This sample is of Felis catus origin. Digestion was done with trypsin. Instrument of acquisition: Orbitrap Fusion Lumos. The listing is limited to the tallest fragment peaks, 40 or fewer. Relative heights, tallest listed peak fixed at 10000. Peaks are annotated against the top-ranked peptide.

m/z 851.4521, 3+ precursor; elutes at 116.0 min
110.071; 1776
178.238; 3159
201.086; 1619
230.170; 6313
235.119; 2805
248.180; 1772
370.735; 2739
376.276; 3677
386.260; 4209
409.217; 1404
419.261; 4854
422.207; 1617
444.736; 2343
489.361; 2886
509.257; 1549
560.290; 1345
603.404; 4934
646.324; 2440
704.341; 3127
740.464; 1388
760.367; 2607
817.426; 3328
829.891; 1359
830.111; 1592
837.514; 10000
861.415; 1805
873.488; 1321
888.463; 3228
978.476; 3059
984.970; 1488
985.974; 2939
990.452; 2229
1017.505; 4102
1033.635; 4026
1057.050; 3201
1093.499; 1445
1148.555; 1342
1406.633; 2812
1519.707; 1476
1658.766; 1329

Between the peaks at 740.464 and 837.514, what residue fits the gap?
The observed gap, 97.050, agrees with the residue mass of proline (P), 97.053.

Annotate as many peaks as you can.
y1+ +K(tmt) = 376.276, y2+ +I = 489.361, y3+ +N = 603.404, y4+ +H = 740.464, y4++ = 370.735, y5+ +P = 837.514, y5++ = 419.261, y7+ +PV = 1033.635, b3+ +(tmt)-SQD = 560.290, b5+ +SG = 704.341, b6+ +I = 817.426, b7+ +A = 888.463, b8+ +E = 1017.505, b9+ +M = 1148.555, b11+ +EE = 1406.633, b12+ +L = 1519.707, internal AE = 201.086, internal PH = 235.119, immonium H = 110.071, tag ion = 230.170

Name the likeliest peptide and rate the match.
(tmt)-SQDSGIAEMEELPVPHNIK(tmt) (99%)

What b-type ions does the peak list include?
b3, b5, b6, b7, b8, b9, b11 and b12.